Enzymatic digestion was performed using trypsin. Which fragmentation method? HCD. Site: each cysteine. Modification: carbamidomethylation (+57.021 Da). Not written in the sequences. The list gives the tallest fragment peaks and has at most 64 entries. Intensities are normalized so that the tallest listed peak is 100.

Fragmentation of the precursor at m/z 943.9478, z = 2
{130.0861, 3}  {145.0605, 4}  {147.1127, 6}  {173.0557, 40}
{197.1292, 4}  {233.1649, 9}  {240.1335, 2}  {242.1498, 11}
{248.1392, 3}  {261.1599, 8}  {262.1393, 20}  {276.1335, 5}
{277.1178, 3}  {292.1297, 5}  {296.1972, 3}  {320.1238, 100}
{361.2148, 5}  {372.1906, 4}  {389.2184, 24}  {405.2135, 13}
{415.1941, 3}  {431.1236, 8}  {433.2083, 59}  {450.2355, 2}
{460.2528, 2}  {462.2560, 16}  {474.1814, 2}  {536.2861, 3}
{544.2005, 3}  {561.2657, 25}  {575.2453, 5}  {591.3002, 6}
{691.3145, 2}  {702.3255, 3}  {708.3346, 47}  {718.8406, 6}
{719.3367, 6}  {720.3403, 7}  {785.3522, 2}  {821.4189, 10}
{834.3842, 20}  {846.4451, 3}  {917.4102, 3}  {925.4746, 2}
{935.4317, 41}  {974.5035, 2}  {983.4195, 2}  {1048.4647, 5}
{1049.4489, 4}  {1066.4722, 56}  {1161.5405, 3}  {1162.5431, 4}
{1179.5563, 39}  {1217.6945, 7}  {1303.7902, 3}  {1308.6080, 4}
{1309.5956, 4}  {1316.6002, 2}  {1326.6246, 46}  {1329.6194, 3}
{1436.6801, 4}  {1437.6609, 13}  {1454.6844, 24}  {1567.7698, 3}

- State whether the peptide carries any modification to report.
  Yes, it has carbamylation on the N-terminus.

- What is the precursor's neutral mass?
  (m/z − 1.00728) × 2 = 1885.881 Da.

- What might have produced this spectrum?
  1. (carb)-EFIQFLMTNEETVDK	0.99

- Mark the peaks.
    130.0861 y(1)-NH3
  145.0605 a(1)
  147.1127 y(1)
  173.0557 b(1)
  233.1649 internal-FI-CO
  242.1498 internal-IQ
  248.1392 internal-QF-CO
  261.1599 internal-FI
  262.1393 y(2)
  276.1335 internal-QF
  292.1297 a(2)
  320.1238 b(2)
  389.2184 internal-FIQ
  405.2135 a(3)
  415.1941 b(3)-H2O
  433.2083 b(3)
  462.2560 y(4)
  474.1814 internal-TNEE
  536.2861 internal-FIQF
  561.2657 b(4)
  591.3002 y(5)
  691.3145 b(5)-NH3
  702.3255 y(6)-H2O
  708.3346 b(5)
  718.8406 y(12)-H2O 2+
  719.3367 y(12)-NH3 2+
  720.3403 y(6)
  821.4189 b(6)
  834.3842 y(7)
  935.4317 y(8)
  1048.4647 y(9)-H2O
  1049.4489 y(9)-NH3
  1066.4722 y(9)
  1161.5405 y(10)-H2O
  1162.5431 y(10)-H2O M+1
  1179.5563 y(10)
  1308.6080 y(11)-H2O
  1309.5956 y(11)-NH3
  1326.6246 y(11)
  1436.6801 y(12)-H2O
  1437.6609 y(12)-NH3
  1454.6844 y(12)
  1567.7698 y(13)

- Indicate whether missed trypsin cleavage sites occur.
  Zero missed sites.

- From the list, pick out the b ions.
  b1, b2, b3, b4, b5 and b6.

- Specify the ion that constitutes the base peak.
  m/z 320.1238 corresponds to b(2), i.e. the first 2 residues (EF), charge 1+.